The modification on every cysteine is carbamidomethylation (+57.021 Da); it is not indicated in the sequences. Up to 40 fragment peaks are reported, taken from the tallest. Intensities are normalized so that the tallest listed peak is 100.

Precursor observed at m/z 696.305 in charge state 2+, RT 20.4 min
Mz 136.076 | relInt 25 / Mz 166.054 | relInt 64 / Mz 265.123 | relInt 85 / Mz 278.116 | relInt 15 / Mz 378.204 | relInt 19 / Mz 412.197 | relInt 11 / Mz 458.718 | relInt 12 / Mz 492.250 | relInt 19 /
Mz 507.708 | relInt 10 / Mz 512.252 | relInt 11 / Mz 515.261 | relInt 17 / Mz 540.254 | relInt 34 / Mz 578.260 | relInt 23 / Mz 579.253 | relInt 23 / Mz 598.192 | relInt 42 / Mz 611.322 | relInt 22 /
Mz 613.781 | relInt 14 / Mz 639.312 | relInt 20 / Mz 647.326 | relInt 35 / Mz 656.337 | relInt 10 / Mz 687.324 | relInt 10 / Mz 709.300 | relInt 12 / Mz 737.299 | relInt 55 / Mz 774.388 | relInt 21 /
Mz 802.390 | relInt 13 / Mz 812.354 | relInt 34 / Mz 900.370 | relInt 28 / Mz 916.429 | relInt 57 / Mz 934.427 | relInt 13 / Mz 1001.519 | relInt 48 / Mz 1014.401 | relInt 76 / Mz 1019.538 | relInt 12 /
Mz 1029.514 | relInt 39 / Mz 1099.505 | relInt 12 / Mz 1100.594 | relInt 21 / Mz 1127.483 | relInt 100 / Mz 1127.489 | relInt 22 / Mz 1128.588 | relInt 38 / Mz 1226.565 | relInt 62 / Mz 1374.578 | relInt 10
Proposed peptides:
#1 REGS[Phospho]QVYNIVM[Oxidation] [99%]
Elemental formula: C55H91N16O22PS
Theoretical neutral mass: 1390.5952 Da
Matched intensity: 65%
Bond coverage: 5 of 10
Specificity: one end was not made by the enzyme
Order taken from the database: R1-V6
What each peak is:
ion	m/z
y2	265.123
b8	1014.401
y1	166.054
b10	1226.565
b8-H3PO4	916.429
b6	737.299
b9-H3PO4	1029.514
b10-H3PO4	1128.588
precursor-H3PO4 2+	647.326
b5-H3PO4	540.254
b7	900.370
imm Y	136.076
b9	1127.489
b6-H3PO4	639.312
y4	492.250
y3	378.204
b9-H3PO4 2+	515.261
int. YN	278.116
b10 2+	613.781
b7-H3PO4	802.390
a6	709.300
b8-H3PO4 2+	458.718
b4-H3PO4	412.197
b8 2+	507.708

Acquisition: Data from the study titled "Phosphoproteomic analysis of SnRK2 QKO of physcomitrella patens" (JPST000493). The study looks for phosphoproteins that act downstream of SnRK2 protein kinases in abscisic acid (ABA) signalling in the moss Physcomitrella patens. Phosphoproteomes of a SnRK2 quadruple knockout mutant were measured by label-free LC-MS/MS, presumably alongside wild type. The peptides come from proteins digested with trypsin. The spectra were recorded on TripleTOF 5600.